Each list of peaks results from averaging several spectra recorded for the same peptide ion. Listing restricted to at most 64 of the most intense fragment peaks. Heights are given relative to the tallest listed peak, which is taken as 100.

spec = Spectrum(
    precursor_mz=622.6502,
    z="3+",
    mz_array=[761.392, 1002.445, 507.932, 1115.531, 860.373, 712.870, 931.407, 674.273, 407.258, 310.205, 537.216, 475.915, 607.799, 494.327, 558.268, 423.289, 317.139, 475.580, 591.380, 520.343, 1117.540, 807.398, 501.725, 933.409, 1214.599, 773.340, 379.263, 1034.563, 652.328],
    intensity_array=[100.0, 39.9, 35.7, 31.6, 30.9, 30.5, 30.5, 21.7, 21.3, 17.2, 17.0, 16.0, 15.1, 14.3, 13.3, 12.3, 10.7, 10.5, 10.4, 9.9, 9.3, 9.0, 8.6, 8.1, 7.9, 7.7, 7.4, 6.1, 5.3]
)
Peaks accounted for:
mz,ion
537.216,y4
674.273,y5 +H
773.340,y6 +V
860.373,y7 +S
931.407,y8 +A
1002.445,y9 +A
501.725,y9++
1115.531,y10 +L
558.268,y10++
1214.599,y11 +V
607.799,y11++
712.870,y13++ +PL
761.392,y14++ +P
652.328,b7
310.205,internal PLV
407.258,internal PPLV
423.289,internal PLVL
494.327,internal PLVLA
520.343,internal PPLVL
591.380,internal PPLVLA
Peptide: ASGEPPLVLAASVHC(cam)AMR (near certain, 99%)
Mods: carbamidomethylation on C15; Chemical formula: C79H132N24O24S2; Order not shown by the fragments: A1-E4, P6-L7, C15-R18

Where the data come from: Species sampled: Zea mays. Fragmentation = CID.